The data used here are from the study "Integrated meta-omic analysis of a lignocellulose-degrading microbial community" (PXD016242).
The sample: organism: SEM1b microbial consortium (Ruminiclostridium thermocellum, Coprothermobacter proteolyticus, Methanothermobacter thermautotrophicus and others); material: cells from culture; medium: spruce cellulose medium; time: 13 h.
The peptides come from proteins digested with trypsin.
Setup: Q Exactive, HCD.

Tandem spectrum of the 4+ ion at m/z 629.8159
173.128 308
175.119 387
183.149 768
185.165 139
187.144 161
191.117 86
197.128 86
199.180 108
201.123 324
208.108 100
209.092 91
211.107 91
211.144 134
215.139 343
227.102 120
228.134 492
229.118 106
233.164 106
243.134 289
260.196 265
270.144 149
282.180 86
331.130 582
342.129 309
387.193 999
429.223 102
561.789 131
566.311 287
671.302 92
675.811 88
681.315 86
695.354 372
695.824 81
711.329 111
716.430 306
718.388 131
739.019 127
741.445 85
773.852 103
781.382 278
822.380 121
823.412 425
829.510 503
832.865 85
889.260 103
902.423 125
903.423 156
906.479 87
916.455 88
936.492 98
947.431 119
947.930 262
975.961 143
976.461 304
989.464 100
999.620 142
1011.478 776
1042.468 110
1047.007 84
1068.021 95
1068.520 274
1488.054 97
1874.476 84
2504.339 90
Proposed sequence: GVQPIAFENAVWAYTLGC[Carbamidomethyl]AVALK, carrying a potassium ion in place of a proton (+37.956 Da) at an undetermined site
Confidence: 40%
Neutral mass: 2515.234 Da
Assignments: y2 at 260.196, y7 at 718.388, y16^2 at 902.423, y17^2 at 975.961, y17^2+i at 976.461, y18^2 at 1011.478, y19^2 at 1068.021